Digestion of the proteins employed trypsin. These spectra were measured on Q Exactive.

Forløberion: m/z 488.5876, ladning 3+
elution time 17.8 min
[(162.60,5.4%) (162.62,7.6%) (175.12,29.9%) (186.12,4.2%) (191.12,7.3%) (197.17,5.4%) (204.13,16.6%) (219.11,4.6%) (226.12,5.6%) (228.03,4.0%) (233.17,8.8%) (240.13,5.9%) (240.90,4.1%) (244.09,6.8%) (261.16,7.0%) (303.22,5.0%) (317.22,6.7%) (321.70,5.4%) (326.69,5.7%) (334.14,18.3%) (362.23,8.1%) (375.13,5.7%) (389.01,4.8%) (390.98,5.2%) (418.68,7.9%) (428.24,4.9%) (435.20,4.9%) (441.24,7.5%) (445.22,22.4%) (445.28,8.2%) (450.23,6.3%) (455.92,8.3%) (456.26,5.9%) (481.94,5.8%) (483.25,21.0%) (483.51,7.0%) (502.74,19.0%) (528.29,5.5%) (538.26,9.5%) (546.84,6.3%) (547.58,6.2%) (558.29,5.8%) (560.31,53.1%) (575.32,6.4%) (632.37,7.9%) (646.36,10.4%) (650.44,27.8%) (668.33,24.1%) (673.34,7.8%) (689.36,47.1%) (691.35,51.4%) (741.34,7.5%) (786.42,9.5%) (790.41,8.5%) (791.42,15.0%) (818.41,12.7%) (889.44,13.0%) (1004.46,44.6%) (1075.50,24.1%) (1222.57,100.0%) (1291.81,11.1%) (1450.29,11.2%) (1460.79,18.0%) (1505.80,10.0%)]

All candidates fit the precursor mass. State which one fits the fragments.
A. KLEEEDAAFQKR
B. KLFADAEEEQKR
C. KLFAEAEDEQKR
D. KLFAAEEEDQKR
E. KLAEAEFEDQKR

Answer: B
The b and y ions that match come to 4 for A, 15 for B, 9 for C, 8 for D and 4 for E.

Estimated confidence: near certain
Peak assignments:
mz,ion
175.12,y1
186.12,b3-H2O^2+
191.12,int. FA-CO
219.11,int. FA
233.17,int. LF-CO
261.16,int. LF
303.22,y2
334.14,int. FAD
445.22,y7^2+
502.74,y8^2+
538.26,y9^2+
558.29,b5-NH3
560.31,y4
575.32,b5
646.36,b6
668.33,y11^2+
689.36,y5
818.41,y6
889.44,y7
1004.46,y8
1075.50,y9
1222.57,y10